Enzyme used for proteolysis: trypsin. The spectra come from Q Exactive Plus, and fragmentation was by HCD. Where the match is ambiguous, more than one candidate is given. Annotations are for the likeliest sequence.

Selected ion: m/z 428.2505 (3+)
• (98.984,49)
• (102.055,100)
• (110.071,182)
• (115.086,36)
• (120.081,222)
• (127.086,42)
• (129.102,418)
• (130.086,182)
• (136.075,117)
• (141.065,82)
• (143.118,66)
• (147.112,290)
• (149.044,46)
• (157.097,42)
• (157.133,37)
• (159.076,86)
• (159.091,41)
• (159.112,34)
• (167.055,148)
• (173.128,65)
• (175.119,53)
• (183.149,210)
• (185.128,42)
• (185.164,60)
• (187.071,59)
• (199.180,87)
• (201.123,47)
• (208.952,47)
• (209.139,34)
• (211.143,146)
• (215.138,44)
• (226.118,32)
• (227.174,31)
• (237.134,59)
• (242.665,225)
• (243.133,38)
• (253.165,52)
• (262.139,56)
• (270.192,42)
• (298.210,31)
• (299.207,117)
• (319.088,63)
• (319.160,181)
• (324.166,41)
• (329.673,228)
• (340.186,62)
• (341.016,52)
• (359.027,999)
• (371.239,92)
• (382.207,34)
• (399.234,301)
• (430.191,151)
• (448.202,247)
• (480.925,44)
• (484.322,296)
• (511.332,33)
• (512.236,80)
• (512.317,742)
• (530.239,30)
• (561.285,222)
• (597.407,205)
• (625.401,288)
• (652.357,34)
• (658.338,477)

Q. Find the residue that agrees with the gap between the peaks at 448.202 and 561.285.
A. The spacing of 113.083 matches leucine or isoleucine (L/I), whose residue mass is 113.084.

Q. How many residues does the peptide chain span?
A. Residues: 11.

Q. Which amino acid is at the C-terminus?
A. That is lysine (K).

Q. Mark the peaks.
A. 147.112 is y1, 262.139 is y2, 319.160 is y3, 448.202 is y4, 561.285 is y5, 658.338 is y6, 329.673 is y6(2+), 270.192 is b2, 399.234 is b3, 512.317 is b4, 625.401 is b5, 129.102 is y1-H2O, 130.086 is y1-NH3, 430.191 is y4-H2O, 253.165 is b2-NH3, 127.086 is b2-NH3(2+), 382.207 is b3-NH3, 371.239 is a3, 484.322 is a4, 597.407 is a5, 159.076 is int(EG-CO), 183.149 is int(IP-CO), 187.071 is int(EG), 199.180 is int(II-CO), 211.143 is int(IP), 215.138 is int(EI-CO), 227.174 is int(II), 243.133 is int(EI), 340.186 is int(PLE), 512.236 is int(PLEGN[Deamidated]), 102.055 is imm(E)

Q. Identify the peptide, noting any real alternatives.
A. LREIIPLEGN[Deamidated]K
Estimated confidence: 99%
Other contenders: none found

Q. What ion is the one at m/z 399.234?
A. m/z 399.234 is due to b3, that is, the first 3 residues (LRE), charge 1+.

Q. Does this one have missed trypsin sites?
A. 1 found, after R2.

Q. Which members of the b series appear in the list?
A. b2, b3, b4 and b5.